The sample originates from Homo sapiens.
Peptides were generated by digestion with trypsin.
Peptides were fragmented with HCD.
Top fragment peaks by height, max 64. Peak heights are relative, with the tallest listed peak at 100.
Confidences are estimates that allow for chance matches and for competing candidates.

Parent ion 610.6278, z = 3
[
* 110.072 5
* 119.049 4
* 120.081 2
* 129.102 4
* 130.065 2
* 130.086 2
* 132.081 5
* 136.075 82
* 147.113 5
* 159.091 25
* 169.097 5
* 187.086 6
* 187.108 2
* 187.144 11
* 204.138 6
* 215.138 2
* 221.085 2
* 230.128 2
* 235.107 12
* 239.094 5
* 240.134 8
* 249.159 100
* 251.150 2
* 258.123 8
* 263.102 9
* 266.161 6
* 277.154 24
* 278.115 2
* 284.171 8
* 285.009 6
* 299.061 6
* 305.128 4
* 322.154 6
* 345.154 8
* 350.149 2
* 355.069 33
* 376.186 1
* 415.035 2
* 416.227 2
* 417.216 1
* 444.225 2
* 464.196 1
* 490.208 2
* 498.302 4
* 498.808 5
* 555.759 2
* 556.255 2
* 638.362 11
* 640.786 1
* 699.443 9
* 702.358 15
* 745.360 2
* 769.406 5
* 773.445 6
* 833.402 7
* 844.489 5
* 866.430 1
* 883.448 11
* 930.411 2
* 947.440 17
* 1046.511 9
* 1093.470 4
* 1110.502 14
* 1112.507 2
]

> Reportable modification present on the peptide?
Yes. Modification entry: oxidation on M11.

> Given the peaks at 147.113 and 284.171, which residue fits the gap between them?
Observed difference: 137.058. Matching residue: histidine (H). Residue mass: 137.059.

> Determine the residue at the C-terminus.
Lysine (K)

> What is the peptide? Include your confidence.
YIVSAWYNMGM[+15.9949]TLHK
Match confidence: secure

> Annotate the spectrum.
ion	m/z
a2+	249.16
imm(Y)	136.08
imm(W)	159.09
b2+	277.15
y8+	947.44
y6+	702.36
y9+	1110.50
internal TL-CO	187.14
y8-CH4SO+	883.45
y6-CH4SO+	638.36
y9-CH4SO+	1046.51
internal SAW	345.15
y2+	284.17
internal AW	258.12
y7+	833.40
y2-H2O+	266.16
internal WY-CO	322.15
y7-CH4SO+	769.41
y1+	147.11
internal VS-H2O	169.10
imm(H)	110.07
y4+	498.30
y1-H2O+	129.10
y9-NH3+	1093.47
internal AW-CO	230.13
y1-NH3+	130.09
internal WY	350.15
internal VS	187.11
internal TL	215.14
y8-NH3+	930.41
y9++	555.76
internal VSAW	444.23
internal YN	278.12
internal LH	251.15

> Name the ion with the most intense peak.
The ion a2+ gives the peak at m/z 249.159; it corresponds to the first 2 residues (YI), charge 1+, minus CO.